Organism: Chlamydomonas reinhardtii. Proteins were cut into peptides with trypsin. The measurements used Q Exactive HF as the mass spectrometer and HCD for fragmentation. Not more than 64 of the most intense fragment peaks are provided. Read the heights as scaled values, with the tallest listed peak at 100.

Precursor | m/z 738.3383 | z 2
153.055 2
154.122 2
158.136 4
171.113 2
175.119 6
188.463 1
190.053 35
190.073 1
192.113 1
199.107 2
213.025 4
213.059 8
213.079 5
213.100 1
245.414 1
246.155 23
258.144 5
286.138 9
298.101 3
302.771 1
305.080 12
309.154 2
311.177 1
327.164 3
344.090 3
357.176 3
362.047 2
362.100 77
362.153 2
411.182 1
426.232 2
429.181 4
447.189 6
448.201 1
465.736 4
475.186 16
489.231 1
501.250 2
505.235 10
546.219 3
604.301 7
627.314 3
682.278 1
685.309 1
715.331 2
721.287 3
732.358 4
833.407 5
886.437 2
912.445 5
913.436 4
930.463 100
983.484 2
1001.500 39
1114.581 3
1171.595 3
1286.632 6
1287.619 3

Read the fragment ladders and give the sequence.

The 2+ precursor ion, m/z 738.3383, has neutral mass 1474.662 Da.

Take water plus a proton (19.018) as the start and read the y series from the C-terminus:
y1 175.119: +156.101 = R
y2 246.155: +71.036 = A
y 505.235: +259.080 = a gap, perhaps M + Q
y 604.301: +99.066 = V
y 732.358: +128.057 = Q
y 833.407: +101.049 = T
y 930.463: +97.056 = P
y 1001.500: +71.037 = A
y 1114.581: +113.081 = L/I
y 1171.595: +57.014 = G
y 1286.632: +115.037 = D
Subtract the last y ion from the whole peptide (MH+): 189.04 = M(+15.99) with the terminal +42.01

b series, N-terminal end first, starting from the mass of a proton (1.007):
b1 190.053: +189.046 = M(+15.99) with the terminal +42.01
b2 305.080: +115.027 = D
b3 362.100: +57.020 = G
b4 475.186: +113.086 = L/I
b5 546.219: +71.033 = A

That gives [Acetyl]-M[Oxidation]DGLAPTQV[259.080]AR; these steps do not settle the rest. Read L as L or I.

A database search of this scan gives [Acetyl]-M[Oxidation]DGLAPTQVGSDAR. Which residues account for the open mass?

GSD accounts for the 259.080 gap (calc. 259.080).
Peptide mass: 1474.672 Da (calculated).

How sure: high, 99%
Labelled peaks: 171.113 -> int. GL | 175.119 -> y1 | 190.053 -> b1 | 199.107 -> int. PT | 246.155 -> y2 | 286.138 -> int. DGL | 298.101 -> b3-CH4SO | 305.080 -> b2 | 309.154 -> int. PTQ-H2O | 327.164 -> int. PTQ | 344.090 -> b3-H2O | 357.176 -> int. DGLA | 362.100 -> b3 | 426.232 -> int. PTQV | 447.189 -> a4 | 465.736 -> y9(2+) | 475.186 -> b4 | 501.250 -> y10(2+) | 505.235 -> y5 | 546.219 -> b5 | 604.301 -> y6 | 715.331 -> y7-NH3 | 732.358 -> y7 | 833.407 -> y8 | 912.445 -> y9-H2O | 913.436 -> y9-NH3 | 930.463 -> y9 | 983.484 -> y10-H2O | 1001.500 -> y10 | 1114.581 -> y11 | 1171.595 -> y12 | 1286.632 -> y13